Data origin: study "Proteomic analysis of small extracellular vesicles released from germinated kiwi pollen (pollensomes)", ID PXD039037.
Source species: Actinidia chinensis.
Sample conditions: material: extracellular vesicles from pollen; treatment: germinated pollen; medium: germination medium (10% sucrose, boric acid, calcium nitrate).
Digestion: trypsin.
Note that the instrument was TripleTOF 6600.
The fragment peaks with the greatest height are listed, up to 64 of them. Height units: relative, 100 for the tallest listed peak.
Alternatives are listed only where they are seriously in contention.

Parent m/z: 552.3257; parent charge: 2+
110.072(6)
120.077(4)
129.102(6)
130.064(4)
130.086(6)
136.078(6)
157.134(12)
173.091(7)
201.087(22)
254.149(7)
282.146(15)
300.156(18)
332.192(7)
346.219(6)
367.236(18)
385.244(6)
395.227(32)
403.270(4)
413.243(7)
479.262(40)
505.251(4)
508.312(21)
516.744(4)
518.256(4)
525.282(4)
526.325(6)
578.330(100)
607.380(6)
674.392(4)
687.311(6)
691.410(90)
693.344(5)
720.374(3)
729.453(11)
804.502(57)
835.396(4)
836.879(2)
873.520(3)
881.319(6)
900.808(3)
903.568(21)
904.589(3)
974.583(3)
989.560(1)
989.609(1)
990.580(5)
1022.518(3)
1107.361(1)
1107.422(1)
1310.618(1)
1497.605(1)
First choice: EAVLLVFANK
Match confidence: high
Precursor mass error: -1.6 ppm
Matched intensity: 76%
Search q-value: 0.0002
Measured neutral mass: 1102.637 Da
Residues the ladder does not order: E1-A2, A8-K10
Assignments:
110.072(6) ?
120.077(4) ?
129.102(6) y1-H2O
130.064(4) ?
130.086(6) y1-NH3
136.078(6) ?
157.134(12) ?
173.091(7) a2
201.087(22) b2
254.149(7) ?
282.146(15) b3-H2O
300.156(18) b3
332.192(7) y3
346.219(6) ?
367.236(18) ?
385.244(6) a4
395.227(32) b4-H2O
403.270(4) ?
413.243(7) b4
479.262(40) y4
505.251(4) ?
508.312(21) b5-H2O
516.744(4) ?
518.256(4) ?
525.282(4) ?
526.325(6) b5
578.330(100) y5
607.380(6) b6-H2O
674.392(4) y6-NH3
687.311(6) ?
691.410(90) y6
693.344(5) ?
720.374(3) ?
729.453(11) ?
804.502(57) y7
835.396(4) ?
836.879(2) ?
873.520(3) ?
881.319(6) ?
900.808(3) ?
903.568(21) y8
904.589(3) ?
974.583(3) ?
989.560(1) ?
989.609(1) ?
990.580(5) ?
1022.518(3) ?
1107.361(1) ?
1107.422(1) ?
1310.618(1) ?
1497.605(1) ?